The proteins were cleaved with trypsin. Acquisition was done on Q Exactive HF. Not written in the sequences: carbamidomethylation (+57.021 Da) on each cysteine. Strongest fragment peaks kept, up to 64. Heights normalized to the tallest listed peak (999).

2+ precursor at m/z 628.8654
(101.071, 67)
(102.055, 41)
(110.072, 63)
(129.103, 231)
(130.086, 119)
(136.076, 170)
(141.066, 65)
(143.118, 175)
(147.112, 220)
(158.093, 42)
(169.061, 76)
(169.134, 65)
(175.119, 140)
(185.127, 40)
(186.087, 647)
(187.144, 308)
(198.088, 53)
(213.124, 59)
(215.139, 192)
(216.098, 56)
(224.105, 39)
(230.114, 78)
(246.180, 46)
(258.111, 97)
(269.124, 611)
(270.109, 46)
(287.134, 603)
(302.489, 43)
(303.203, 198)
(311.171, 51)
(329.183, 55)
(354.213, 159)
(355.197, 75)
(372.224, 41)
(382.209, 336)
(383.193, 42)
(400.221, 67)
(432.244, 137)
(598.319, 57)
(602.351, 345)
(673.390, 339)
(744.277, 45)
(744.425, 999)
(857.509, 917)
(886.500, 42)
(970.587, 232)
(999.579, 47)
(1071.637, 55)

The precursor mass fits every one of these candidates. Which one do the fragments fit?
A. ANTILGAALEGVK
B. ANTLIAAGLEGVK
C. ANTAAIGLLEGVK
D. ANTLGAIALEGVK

Candidate B, ANTLIAAGLEGVK.

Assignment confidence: 99%
Annotated peaks: 102.055 immonium E, 129.103 y1-H2O, 130.086 y1-NH3, 147.112 y1, 158.093 a2, 169.061 b2-NH3, 185.127 internal IA, 186.087 b2, 187.144 internal TL-CO, 198.088 internal NT-H2O, 215.139 internal TL, 216.098 internal NT, 246.180 y2, 269.124 b3-H2O, 270.109 b3-NH3, 287.134 b3, 303.203 y3, 311.171 internal NTL-H2O, 329.183 internal NTL, 372.224 a4, 382.209 b4-H2O, 383.193 b4-NH3, 400.221 b4, 432.244 y4, 602.351 y6, 673.390 y7, 744.425 y8, 857.509 y9, 970.587 y10, 1071.637 y11